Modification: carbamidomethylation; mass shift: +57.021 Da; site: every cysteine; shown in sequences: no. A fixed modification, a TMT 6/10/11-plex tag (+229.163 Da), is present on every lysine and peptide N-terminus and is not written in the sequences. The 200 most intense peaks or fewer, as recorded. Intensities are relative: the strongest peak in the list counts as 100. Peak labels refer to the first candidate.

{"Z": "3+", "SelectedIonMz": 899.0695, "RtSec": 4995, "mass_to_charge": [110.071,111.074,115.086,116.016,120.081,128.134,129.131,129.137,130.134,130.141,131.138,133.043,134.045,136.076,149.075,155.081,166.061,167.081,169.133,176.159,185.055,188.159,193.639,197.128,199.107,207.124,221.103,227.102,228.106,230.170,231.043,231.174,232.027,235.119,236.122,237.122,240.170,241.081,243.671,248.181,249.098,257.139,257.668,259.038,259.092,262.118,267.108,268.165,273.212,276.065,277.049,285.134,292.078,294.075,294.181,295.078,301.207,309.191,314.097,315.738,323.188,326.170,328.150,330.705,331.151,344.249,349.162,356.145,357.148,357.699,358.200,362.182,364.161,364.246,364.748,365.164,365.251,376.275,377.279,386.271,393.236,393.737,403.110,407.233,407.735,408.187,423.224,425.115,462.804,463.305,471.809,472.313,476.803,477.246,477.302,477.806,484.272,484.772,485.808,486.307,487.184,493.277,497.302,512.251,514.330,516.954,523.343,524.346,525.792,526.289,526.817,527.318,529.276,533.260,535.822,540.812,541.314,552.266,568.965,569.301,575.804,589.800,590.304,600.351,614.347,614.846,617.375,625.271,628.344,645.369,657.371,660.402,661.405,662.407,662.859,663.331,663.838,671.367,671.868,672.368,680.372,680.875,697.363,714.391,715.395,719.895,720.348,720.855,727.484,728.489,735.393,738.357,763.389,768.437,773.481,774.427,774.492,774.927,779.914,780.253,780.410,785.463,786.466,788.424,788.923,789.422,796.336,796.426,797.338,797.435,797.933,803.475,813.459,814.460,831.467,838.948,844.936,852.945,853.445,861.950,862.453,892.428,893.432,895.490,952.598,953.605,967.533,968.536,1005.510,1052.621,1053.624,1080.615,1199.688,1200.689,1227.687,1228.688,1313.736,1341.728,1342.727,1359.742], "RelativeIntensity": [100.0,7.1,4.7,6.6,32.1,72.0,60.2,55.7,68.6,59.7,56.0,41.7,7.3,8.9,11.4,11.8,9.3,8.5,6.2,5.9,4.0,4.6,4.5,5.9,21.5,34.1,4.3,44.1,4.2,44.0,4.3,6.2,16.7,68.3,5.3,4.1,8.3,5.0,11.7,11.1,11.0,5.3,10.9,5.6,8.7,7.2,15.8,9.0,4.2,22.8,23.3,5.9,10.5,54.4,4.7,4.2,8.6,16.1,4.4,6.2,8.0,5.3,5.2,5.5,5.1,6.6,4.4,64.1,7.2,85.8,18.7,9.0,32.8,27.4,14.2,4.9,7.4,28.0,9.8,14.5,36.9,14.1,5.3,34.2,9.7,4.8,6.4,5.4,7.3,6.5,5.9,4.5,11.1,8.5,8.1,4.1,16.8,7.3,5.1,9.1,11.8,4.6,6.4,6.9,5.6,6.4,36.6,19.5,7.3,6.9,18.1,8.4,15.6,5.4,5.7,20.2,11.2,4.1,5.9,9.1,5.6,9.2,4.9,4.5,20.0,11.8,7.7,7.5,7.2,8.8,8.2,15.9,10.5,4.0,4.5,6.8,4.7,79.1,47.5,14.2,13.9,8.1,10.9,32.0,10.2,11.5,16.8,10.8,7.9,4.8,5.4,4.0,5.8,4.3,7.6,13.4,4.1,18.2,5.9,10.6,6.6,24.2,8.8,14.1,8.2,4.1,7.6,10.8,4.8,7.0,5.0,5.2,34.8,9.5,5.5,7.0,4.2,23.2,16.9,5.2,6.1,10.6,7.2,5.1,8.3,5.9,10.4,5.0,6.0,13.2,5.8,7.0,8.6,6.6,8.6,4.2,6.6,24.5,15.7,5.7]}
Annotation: H immonium at 110.071, H immonium M+1 at 111.074, F immonium at 120.081, reporter ion at 128.134, reporter ion at 129.131, reporter ion at 129.137, reporter ion at 130.134, reporter ion at 130.141, reporter ion at 131.138, C(cam) immonium at 133.043, C(cam) immonium M+1 at 134.045, int. PG at 155.081, int. VP-CO at 169.133, b1(2+) at 193.639, int. VP at 197.128, int. PE-CO at 199.107, int. PH-CO at 207.124, int. PE at 227.102, int. PE M+1 at 228.106, whole tag at 230.170, whole tag M+1 at 231.174, int. PH at 235.119, int. PH M+1 at 236.122, int. EE-H2O at 241.081, int. HE-H2O at 249.098, b2(2+) at 257.668, int. EE at 259.092, int. FN at 262.118, int. HE at 267.108, int. PGI at 268.165, y2-H2O at 276.065, int. MC at 292.078, y2 at 294.075, y2 M+1 at 295.078, b3(2+) at 323.188, int. NPH at 349.162, int. PEE at 356.145, int. PEE M+1 at 357.148, b4-H3PO4(2+) at 357.699, b4-H3PO4(2+) M+1 at 358.200, int. PHE at 364.161, int. PHE M+1 at 365.164, b1 at 386.271, b5-H3PO4(2+) at 407.233, b5-H3PO4(2+) M+1 at 407.735, y3 at 425.115, int. PHEI at 477.246, b7-H3PO4(2+) at 484.272, b7-H3PO4(2+) M+1 at 484.772, int. PEEM at 487.184, b2-NH3 at 497.302, b2 at 514.330, int. PGIFN at 529.276, b7(2+) at 533.260, b8-H3PO4(2+) at 540.812, b8-H3PO4(2+) M+1 at 541.314, b8(2+) at 589.800, b8(2+) M+1 at 590.304, b9-H3PO4(2+) at 614.347, b9-H3PO4(2+) M+1 at 614.846, a3 at 617.375, b3-NH3 at 628.344, b3 at 645.369, b9(2+) at 663.331, b9(2+) M+1 at 663.838, b10-H3PO4(2+) at 671.367, b10-H3PO4(2+) M+1 at 671.868, b10-H3PO4(2+) M+2 at 672.368, b4-H3PO4 at 714.391, b4-H3PO4 M+1 at 715.395, b11-H3PO4(2+) at 719.895, y6 at 780.253, b12-H3PO4(2+) at 788.424, b12-H3PO4(2+) M+1 at 788.923, b12-H3PO4(2+) M+2 at 789.422, b5-H3PO4 at 813.459, b5-H3PO4 M+1 at 814.460, b13-H3PO4(2+) at 852.945, b13-H3PO4(2+) M+1 at 853.445, b7-H3PO4 at 967.533, b7-H3PO4 M+1 at 968.536, b8-H3PO4 at 1080.615, b9-H3PO4 at 1227.687, b9-H3PO4 M+1 at 1228.688, b10-H3PO4 at 1341.728, b10-H3PO4 M+1 at 1342.727
Call: RQMS(ph)VPGIFNPHEIPEEMCD
Probability correct: 99%
Alternatives: -
Monoisotopic mass: 2694.1844 Da; Intensity explained: 65%; Bonds covered: 9 of 19; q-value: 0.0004; Organism: Homo sapiens; Neutral mass: 2694.187 Da; Stretches of unproven order: S4-G7, N10-I14, P15-E17, C19-D20

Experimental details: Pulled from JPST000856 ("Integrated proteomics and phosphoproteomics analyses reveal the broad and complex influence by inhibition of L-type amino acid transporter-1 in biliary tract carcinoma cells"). The sample derives from Homo sapiens. Sample conditions: strain: KKU-213; material: biliary tract cancer cells; extract: IMAC phosphopeptide enrichment. Enzyme used for proteolysis: trypsin. What were the spectra measured on? Q Exactive.